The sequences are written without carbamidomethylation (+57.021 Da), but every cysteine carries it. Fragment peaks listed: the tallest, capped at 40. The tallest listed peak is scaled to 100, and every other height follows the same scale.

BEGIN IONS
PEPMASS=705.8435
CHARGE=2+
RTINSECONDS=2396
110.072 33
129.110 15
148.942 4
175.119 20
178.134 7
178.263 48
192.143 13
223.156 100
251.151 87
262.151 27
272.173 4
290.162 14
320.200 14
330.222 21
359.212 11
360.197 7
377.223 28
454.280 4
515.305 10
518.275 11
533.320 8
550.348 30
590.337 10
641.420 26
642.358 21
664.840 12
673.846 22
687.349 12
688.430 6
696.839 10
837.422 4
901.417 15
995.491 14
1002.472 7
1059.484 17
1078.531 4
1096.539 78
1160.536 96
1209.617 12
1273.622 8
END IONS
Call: HITGTGPNDM(ox)VPR 99%
Formula: C58H95N19O20S | Monoisotopic mass: 1409.6721 Da | Mass error: +0.2 ppm | Backbone bonds with an ion: 8 of 12 | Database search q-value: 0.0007 | Source protein: Peptidase protein (Caspase-1 like protein) (RHE_PA00011, Q2K2A2) | Species: Rhizobium etli
Identified fragments:
- y1, 175.12
- y2, 272.17
- y4, 518.28
- y8, 901.42
- y9, 1002.47
- y10, 1059.48
- y11, 1160.54
- y12, 1273.62
- b2, 251.15
- y4-CH4SO, 454.28
- y8-CH4SO, 837.42
- y10-CH4SO, 995.49
- y11-CH4SO, 1096.54
- y12-CH4SO, 1209.62
- a2, 223.16
- prec-CH4SO++, 673.85
- prec-H2O++, 696.84
- imm H, 110.07

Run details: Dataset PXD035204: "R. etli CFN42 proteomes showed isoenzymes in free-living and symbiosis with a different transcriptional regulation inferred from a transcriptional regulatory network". Sample source (organism): Rhizobium etli CFN 42. The sample: strain: CFN42; material: free-living cells; setting: free-living culture; time: 6 h growth; medium: minimal medium with ammonium chloride and succinate. The proteins were cleaved with trypsin. Note that the data were acquired on LTQ with HCD fragmentation.